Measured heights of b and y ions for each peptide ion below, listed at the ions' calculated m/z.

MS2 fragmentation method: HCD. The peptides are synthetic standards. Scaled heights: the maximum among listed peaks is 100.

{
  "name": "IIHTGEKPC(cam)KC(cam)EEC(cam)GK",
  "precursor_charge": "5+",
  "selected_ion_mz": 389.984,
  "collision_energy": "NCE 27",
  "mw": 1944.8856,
  "ms2": [[147.1128, 5, "y1"], [182.6208, 2, "b3 2+"], [204.1343, 8, "y2"], [364.1649, 18, "y3"], [364.2343, 4, "b3"], [389.8246, 23, "y9 3+"], [391.6440, 6, "y6 2+"], [432.5229, 4, "y10 3+"], [455.6915, 4, "y7 2+"], [493.2075, 12, "y4"], [494.5442, 26, "y12 3+"], [528.2268, 100, "y13 3+"], [535.7068, 12, "y8 2+"], [573.9131, 37, "y14 3+"], [584.2332, 59, "y9 2+"], [622.2501, 10, "y5"], [648.2807, 10, "y10 2+"], [712.8020, 3, "y11 2+"], [741.3127, 17, "y12 2+"], [782.2808, 11, "y6"], [791.8365, 4, "y13 2+"], [910.3757, 4, "y7"], [1070.4064, 1, "y8"], [1167.4591, 4, "y9"]]
}

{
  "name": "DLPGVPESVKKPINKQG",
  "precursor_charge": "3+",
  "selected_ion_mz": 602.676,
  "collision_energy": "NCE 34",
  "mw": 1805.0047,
  "ms2": [[204.0979, 10, "y2"], [229.1183, 13, "b2"], [328.6899, 3, "y6 2+"], [332.1928, 8, "y3"], [383.1925, 3, "b4"], [446.2358, 5, "y4"], [549.8351, 7, "y10 2+"], [559.3198, 2, "y5"], [614.3564, 3, "y11 2+"], [656.3726, 29, "y6"], [662.8828, 100, "y12 2+"], [712.4170, 7, "y13 2+"], [740.9277, 20, "y14 2+"], [784.4676, 10, "y7"], [789.4541, 32, "y15 2+"], [912.5625, 7, "y8"], [1011.6309, 4, "y9"], [1098.6630, 6, "y10"], [1227.7056, 2, "y11"], [1324.7583, 9, "y12"]]
}

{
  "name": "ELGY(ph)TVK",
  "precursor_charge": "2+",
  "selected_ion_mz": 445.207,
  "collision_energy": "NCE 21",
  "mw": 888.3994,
  "ms2": [[147.1128, 13, "y1"], [243.1339, 6, "b2"], [246.1812, 5, "y2"], [324.1436, 36, "y5 2+"], [347.2289, 30, "y3"], [380.6857, 7, "y6 2+"], [590.2585, 9, "y4"], [647.2800, 100, "y5"], [760.3641, 2, "y6"]]
}

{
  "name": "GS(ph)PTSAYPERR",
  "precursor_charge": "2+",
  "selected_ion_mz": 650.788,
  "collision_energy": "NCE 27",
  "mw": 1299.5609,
  "ms2": [[175.1190, 6, "y1"], [331.2201, 18, "y2"], [360.6930, 1, "y5 2+"], [396.2116, 3, "y6 2+"], [439.7276, 7, "y7 2+"], [490.2514, 1, "y8 2+"], [538.7778, 100, "y9 2+"], [557.3154, 8, "y4"], [720.3787, 3, "y5"], [791.4158, 2, "y6"], [878.4479, 1, "y7"]]
}

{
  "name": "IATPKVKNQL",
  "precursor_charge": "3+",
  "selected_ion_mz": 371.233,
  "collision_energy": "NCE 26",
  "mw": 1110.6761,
  "ms2": [[132.1019, 10, "y1"], [185.1284, 13, "b2"], [260.1605, 2, "y2"], [286.1761, 2, "b3"], [365.2345, 7, "y6 2+"], [374.2034, 3, "y3"], [413.7609, 100, "y7 2+"], [464.2847, 36, "y8 2+"], [490.7980, 89, "b9 2+"], [499.8033, 49, "y9 2+"], [502.2984, 7, "y4"], [601.3668, 15, "y5"], [729.4617, 7, "y6"], [826.5145, 24, "y7"]]
}

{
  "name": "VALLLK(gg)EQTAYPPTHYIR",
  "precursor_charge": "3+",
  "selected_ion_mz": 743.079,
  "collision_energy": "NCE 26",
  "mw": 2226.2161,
  "ms2": [[171.1128, 18, "b2"], [175.1190, 3, "y1"], [284.1969, 29, "b3"], [393.7165, 4, "y6 2+"], [397.2809, 19, "b4"], [442.2429, 96, "y7 2+"], [451.2664, 2, "y3"], [510.3650, 9, "b5"], [523.7745, 11, "y8 2+"], [555.8295, 2, "b9 2+"], [559.2931, 2, "y9 2+"], [588.3253, 3, "y4"], [591.3481, 3, "b10 2+"], [609.8170, 4, "y10 2+"], [672.8797, 2, "b11 2+"], [673.8462, 3, "y11 2+"], [689.3729, 2, "y5"], [738.3675, 12, "y12 2+"], [752.5029, 6, "b6"], [786.4257, 26, "y6"], [859.4365, 40, "y13 2+"], [881.5455, 3, "b7"], [883.4785, 100, "y7"], [915.9785, 49, "y14 2+"], [972.5205, 33, "y15 2+"], [1009.6041, 2, "b8"], [1029.0625, 20, "y16 2+"], [1046.5417, 17, "y8"], [1064.5811, 6, "y17 2+"], [1110.6517, 2, "b9"], [1117.5789, 7, "y9"], [1181.6888, 10, "b10"], [1218.6266, 4, "y10"], [1344.7522, 9, "b11"], [1346.6852, 2, "y11"], [1475.7278, 2, "y12"]]
}

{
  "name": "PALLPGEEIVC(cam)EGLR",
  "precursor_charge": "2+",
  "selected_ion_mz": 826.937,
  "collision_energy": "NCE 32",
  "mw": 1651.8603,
  "ms2": [[169.0972, 29, "b2"], [175.1190, 2, "y1"], [282.1812, 70, "b3"], [345.2245, 4, "y3"], [395.2653, 10, "b4"], [492.3181, 1, "b5"], [629.8085, 13, "y11 2+"], [634.2977, 3, "y5"], [686.3505, 3, "y12 2+"], [733.3661, 4, "y6"], [846.4502, 4, "y7"], [975.4928, 5, "y8"], [1104.5354, 2, "y9"], [1161.5569, 7, "y10"], [1258.6096, 100, "y11"], [1371.6937, 7, "y12"], [1484.7777, 2, "y13"]]
}

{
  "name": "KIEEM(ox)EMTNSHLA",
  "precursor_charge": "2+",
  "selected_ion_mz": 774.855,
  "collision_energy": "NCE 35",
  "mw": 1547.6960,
  "ms2": [[203.1390, 24, "y2"], [242.1863, 40, "b2"], [340.1979, 100, "y3"], [371.2289, 40, "b3"], [388.6784, 8, "b6 2+"], [427.2299, 40, "y4"], [500.2715, 32, "b4"], [525.2231, 8, "y9 2+"], [541.2729, 28, "y5"], [605.2599, 28, "b10 2+"], [642.3206, 44, "y6"], [647.3069, 12, "b5"], [654.2657, 8, "y11 2+"], [673.7894, 40, "b11 2+"], [730.3314, 12, "b12 2+"], [773.3610, 28, "y7"], [776.3495, 36, "b6"], [902.4036, 20, "y8"], [907.3900, 36, "b7"], [1008.4376, 32, "b8"], [1049.4391, 8, "y9"], [1122.4806, 32, "b9"], [1178.4817, 8, "y10"], [1209.5126, 72, "b10"], [1307.5242, 20, "y11"], [1346.5715, 12, "b11"]]
}